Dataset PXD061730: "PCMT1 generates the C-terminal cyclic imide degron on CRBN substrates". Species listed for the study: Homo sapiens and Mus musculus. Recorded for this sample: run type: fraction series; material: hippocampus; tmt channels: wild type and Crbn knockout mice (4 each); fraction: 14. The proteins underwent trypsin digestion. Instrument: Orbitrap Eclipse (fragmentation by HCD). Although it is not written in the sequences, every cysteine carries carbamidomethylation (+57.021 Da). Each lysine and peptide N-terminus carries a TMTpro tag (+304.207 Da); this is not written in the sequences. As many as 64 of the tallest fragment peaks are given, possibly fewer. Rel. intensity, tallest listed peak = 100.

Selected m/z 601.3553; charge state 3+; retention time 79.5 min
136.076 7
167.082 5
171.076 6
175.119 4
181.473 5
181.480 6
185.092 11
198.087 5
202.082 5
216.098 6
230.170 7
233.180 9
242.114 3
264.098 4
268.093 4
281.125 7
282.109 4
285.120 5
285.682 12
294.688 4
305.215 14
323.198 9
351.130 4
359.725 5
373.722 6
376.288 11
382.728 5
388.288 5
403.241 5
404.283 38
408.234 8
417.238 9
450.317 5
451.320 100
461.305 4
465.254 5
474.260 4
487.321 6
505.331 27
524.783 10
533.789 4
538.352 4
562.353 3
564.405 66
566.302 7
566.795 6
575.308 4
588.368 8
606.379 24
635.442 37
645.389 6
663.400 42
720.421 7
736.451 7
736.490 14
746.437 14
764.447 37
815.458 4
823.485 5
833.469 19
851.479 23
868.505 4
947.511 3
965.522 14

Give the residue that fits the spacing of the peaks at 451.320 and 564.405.
They sit 113.085 apart, and that matches leucine or isoleucine (L/I) (residue mass 113.084).

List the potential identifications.
VTTGTSNTTAIK
Confidence: 99%

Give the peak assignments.
mz,ion
198.087,internal NT-H2O
202.082,internal SN
216.098,internal NT
305.215,whole tag
376.288,a1
404.283,b1
451.320,y1
487.321,b2-H2O
505.331,b2
564.405,y2
588.368,b3-H2O
606.379,b3
635.442,y3
645.389,b4-H2O
663.400,b4
736.451,a5
736.490,y4
746.437,b5-H2O
764.447,b5
823.485,a6
833.469,b6-H2O
851.479,b6
947.511,b7-H2O
965.522,b7

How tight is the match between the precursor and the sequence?
Against the calculated m/z of 601.3554, the error is -0.1 ppm.